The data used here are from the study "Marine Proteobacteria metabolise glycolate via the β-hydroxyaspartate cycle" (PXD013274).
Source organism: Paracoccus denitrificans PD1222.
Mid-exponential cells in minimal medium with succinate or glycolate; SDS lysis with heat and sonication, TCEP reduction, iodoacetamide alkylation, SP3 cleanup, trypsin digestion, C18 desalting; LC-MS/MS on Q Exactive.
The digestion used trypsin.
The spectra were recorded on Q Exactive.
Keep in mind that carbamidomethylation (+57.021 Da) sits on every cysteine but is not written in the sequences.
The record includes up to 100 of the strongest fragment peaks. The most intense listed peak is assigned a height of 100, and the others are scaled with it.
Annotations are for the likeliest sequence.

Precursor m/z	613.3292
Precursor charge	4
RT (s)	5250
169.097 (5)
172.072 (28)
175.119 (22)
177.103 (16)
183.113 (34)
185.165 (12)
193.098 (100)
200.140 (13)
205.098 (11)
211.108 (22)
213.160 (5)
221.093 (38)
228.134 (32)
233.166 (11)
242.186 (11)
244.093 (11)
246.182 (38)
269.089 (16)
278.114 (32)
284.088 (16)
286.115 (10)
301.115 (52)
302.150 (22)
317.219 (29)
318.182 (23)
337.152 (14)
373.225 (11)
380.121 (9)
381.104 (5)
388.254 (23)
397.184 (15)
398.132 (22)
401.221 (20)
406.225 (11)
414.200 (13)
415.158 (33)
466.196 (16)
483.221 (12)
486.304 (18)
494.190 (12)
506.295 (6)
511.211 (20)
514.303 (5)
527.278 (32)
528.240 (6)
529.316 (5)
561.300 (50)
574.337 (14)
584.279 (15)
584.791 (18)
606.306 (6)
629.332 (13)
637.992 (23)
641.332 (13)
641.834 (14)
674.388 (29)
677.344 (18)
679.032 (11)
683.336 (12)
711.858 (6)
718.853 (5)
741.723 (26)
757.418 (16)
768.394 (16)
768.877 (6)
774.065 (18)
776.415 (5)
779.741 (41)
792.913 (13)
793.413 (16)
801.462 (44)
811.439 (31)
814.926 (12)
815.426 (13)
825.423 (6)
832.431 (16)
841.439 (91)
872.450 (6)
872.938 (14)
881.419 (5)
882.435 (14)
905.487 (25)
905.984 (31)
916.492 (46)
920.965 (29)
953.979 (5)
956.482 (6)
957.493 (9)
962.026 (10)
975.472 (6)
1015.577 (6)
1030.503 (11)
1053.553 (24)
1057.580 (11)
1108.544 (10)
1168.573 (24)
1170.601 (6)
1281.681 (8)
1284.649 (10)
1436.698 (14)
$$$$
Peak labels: 200.140 = a2, 211.108 = b2-NH3, 228.134 = b2, 246.182 = y2, 286.115 = int. NGN, 301.115 = int. GNE, 302.150 = int. PGF, 317.219 = y3, 388.254 = y4, 401.221 = int. PGFV, 414.200 = int. GNEI, 415.158 = int. NGNE, 511.211 = b5-NH3, 514.303 = int. PGFVL, 527.278 = y10++, 528.240 = b5, 561.300 = y16+++, 574.337 = y5, 584.791 = y11++, 629.332 = int. PGFVLD, 641.332 = b6, 741.723 = y21+++, 779.741 = y22+++, 792.913 = y15++, 793.413 = y15++ 13C, 801.462 = y8, 825.423 = b15++, 832.431 = y16-H2O++, 841.439 = y16++, 882.435 = b17++, 905.487 = y17++, 905.984 = y17++ 13C, 916.492 = y9, 962.026 = y18++, 1053.553 = y10, 1168.573 = y11
Proposed peptide: INGNEIKPGFVLDHDGGLWAAVK
Probability correct: 0.99
Modified residues: none
Molecular formula: C112H172N30O32
Monoisotopic mass: 2449.2754 Da
Backbone bonds with an ion: 15 of 22
From protein: Elongation factor P (efp, A1B5N3)
Taxon: Paracoccus denitrificans
Likely also present: GYGFIAPDDGGKDVFVHISAVER [z=4] - 175.119 = y1, 221.093 = b2, 278.114 = b3, 674.388 = y6, 811.439 = y7, 1057.580 = y9